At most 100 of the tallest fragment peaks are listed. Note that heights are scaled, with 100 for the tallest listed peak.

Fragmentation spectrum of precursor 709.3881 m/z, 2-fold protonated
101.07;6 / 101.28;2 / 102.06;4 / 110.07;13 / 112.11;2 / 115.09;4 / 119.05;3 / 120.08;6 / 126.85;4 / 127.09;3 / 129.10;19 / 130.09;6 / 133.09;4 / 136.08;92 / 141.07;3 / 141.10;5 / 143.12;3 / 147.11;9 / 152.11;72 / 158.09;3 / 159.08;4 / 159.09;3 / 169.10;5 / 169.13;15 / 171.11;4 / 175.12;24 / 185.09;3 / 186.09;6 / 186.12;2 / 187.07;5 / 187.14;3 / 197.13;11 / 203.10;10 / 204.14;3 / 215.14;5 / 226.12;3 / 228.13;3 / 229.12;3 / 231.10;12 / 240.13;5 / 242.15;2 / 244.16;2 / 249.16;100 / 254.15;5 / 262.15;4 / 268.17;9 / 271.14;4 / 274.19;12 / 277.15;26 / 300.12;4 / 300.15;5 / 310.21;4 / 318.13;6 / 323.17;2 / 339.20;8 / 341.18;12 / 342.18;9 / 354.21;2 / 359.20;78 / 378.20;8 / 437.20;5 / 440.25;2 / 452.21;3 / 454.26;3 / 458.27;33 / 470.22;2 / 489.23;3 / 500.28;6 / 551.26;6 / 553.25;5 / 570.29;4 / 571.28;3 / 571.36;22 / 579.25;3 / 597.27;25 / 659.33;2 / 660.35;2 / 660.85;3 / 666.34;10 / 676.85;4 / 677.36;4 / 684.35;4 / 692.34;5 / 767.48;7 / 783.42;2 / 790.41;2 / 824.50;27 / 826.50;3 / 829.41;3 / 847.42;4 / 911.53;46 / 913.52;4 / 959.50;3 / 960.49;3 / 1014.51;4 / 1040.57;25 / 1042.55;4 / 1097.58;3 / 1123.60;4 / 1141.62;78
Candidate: YITESGK[Crotonyl]IVPSR
Conf.: 0.90
Precursor mass error: +0.3 ppm | Cleavages seen: 10 of 11 | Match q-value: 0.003 | Source protein: Small ribosomal subunit protein bS18 (rpsR, P0A7T9) | Location: 32-43 | Precursor neutral mass: 1416.762 Da | Peptide ends: one end was not made by the enzyme
Fragment assignments: 175.12 y1 | 262.15 y2 | 359.20 y3 | 458.27 y4 | 571.36 y5 | 767.48 y6 | 824.50 y7 | 911.53 y8 | 1040.57 y9 | 1141.62 y10 | 277.15 b2 | 378.20 b3 | 847.42 b7 | 158.09 y1-NH3 | 342.18 y3-NH3 | 489.23 b4-H2O | 829.41 b7-H2O | 1042.55 b9-NH3 | 249.16 a2 | 169.13 VP-CO internal | 185.09 PS internal | 187.14 IT-CO internal | 197.13 VP internal | 203.10 TE-CO internal | 215.14 IT internal | 231.10 TE internal | 254.15 GK[Crotonyl] internal | 300.12 TES-H2O internal | 310.21 K[Crotonyl]I internal | 318.13 TES internal | 323.17 SGK[Crotonyl]-H2O internal | 341.18 SGK[Crotonyl] internal | 454.26 SGK[Crotonyl]I internal | 470.22 ESGK[Crotonyl] internal | 102.06 E immonium | 136.08 Y immonium

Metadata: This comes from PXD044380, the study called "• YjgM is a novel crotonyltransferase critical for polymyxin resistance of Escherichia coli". The sample was obtained from Escherichia coli. enzyme=trypsin. Acquired on Q Exactive with HCD.